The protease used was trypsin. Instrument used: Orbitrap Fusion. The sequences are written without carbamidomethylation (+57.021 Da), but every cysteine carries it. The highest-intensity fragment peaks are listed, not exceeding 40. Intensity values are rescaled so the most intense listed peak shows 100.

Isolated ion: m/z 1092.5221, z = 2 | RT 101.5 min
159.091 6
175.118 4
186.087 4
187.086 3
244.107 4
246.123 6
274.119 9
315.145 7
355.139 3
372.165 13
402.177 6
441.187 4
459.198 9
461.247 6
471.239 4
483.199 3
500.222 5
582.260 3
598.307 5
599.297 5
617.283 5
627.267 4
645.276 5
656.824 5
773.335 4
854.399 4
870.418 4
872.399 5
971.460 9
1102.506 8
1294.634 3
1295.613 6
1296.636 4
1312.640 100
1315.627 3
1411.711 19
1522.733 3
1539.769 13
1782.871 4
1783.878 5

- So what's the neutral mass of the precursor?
  The expression (m/z − 1.00728) × 2 evaluates to 2183.030 Da.

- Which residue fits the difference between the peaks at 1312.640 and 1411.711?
  The gap amounts to 99.071; the matching residue is valine (V) at residue mass 99.068.

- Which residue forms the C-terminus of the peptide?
  R, arginine.

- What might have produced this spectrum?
    SWQGWQVPLMTNSAHSQAR (almost certain, 99%)

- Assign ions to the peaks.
  y(1) at 175.118, y(4) at 461.247, y(5) at 598.307, y(8) at 870.418, y(9) at 971.460, y(10) at 1102.506, y(12) at 1312.640, y(12)^2 at 656.824, y(13) at 1411.711, y(14) at 1539.769, y(16) at 1782.871, b(2) at 274.119, b(3) at 402.177, b(4) at 459.198, b(5) at 645.276, b(6) at 773.335, b(7) at 872.399, y(11)-H2O^2 at 599.297, y(12)-H2O at 1294.634, y(12)-NH3 at 1295.613, y(14)-NH3 at 1522.733, b(4)-H2O at 441.187, b(5)-H2O at 627.267, b(7)-H2O at 854.399, a(2) at 246.123, a(5) at 617.283, internal-QG at 186.087, internal-GW at 244.107, internal-WQ at 315.145, internal-WQG at 372.165, internal-QGWQ at 500.222, Imm-W at 159.091, y(16) M+1 at 1783.878

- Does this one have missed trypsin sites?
  None were missed.

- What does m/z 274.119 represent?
  At m/z 274.119: b(2), corresponding to the first 2 residues (SW), charge 1+.

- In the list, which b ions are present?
  b2, b3, b4, b5, b6 and b7.